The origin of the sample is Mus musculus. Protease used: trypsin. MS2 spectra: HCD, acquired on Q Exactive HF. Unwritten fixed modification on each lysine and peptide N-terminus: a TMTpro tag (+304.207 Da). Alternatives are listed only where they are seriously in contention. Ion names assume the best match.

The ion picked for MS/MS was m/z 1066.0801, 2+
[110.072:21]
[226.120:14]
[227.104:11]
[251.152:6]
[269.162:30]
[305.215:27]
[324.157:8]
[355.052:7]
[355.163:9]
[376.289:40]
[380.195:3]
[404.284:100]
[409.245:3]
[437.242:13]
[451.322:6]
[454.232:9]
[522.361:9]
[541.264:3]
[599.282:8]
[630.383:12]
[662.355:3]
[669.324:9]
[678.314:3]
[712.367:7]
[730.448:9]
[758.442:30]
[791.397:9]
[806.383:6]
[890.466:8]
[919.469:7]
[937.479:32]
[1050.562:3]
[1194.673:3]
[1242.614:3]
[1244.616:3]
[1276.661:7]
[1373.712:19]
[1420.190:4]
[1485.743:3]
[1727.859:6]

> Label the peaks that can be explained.
110.072 immonium H, 226.120 int(QP), 227.104 int(PE), 251.152 y2-H2O, 269.162 y2, 305.215 tag ion, 324.157 int(PPE), 355.163 int(PEQ), 376.289 a1, 380.195 y3-NH3, 404.284 b1, 437.242 int(PPEL), 454.232 int(PQLD), 541.264 int(PQLDS), 599.282 y5, 630.383 b3, 662.355 int(PPELPQ), 669.324 int(PQLDSQ), 678.314 int(PEQPPE), 712.367 y6, 730.448 a4, 758.442 b4, 919.469 y8-H2O, 937.479 y8, 1050.562 y9, 1194.673 b8, 1276.661 y11, 1373.712 y12, 1727.859 y15

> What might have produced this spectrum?
1. VPEQPPELPQLDSQHL [99%]

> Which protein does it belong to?
Nucleobindin-1 (Nucb1, Q02819), residues 444 to 459.

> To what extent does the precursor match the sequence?
Error in ppm: +8.2 (calculated m/z 1066.0714).

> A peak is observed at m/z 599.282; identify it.
For m/z 599.282, the assignment is y5: the last 5 residues (DSQHL), charge 1+.

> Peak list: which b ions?
b1, b3, b4 and b8.